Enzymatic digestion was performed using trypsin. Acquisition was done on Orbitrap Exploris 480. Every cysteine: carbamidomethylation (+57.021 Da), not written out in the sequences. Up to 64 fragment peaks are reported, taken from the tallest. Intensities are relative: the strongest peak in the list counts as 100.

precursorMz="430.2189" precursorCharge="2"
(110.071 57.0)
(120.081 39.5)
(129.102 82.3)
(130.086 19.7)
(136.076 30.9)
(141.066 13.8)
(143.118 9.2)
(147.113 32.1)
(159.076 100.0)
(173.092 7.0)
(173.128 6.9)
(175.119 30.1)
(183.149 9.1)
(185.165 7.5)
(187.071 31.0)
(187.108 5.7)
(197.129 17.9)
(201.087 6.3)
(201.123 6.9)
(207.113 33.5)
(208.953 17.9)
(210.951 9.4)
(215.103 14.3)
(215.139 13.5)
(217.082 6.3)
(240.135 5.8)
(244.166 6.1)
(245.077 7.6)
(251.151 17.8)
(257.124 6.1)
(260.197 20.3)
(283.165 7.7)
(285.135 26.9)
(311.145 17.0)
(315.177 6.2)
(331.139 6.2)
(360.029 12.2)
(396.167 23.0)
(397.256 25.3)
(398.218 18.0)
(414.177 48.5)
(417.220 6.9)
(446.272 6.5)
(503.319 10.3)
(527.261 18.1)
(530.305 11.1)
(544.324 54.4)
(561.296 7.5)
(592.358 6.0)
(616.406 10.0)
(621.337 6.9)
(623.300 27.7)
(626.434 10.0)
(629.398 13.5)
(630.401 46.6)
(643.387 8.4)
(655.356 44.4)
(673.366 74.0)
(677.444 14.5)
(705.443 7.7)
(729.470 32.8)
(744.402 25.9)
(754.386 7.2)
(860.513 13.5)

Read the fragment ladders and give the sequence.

Precursor m/z 430.2189, charge 2+, neutral mass 858.423 Da.

The y ladder begins at 19.018 (water plus a proton) and is read from the C-terminus:
y1 147.113: +128.095 = K
y2 260.197: +113.084 = L/I
y3 397.256: +137.059 = H
y4 544.324: +147.068 = F
y5 673.366: +129.042 = E
y6 744.402: +71.036 = A
Difference between MH+ and the last y ion: 115.03 = D

This spectrum was matched to DAEFHLK, which has a computed mass of 858.424 Da. Telling L from I takes more than these masses.

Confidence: confident, 99%
Ions assigned: 147.113 [y1]; 260.197 [y2]; 397.256 [y3]; 544.324 [y4]; 673.366 [y5]; 744.402 [y6]; 187.071 [b2]; 129.102 [y1-H2O]; 130.086 [y1-NH3]; 655.356 [y5-H2O]; 159.076 [a2]; 396.167 [EFH-H2O internal]; 398.218 [FHL internal]; 414.177 [EFH internal]; 527.261 [EFHL internal]; 110.071 [Imm-H]; 120.081 [Imm-F]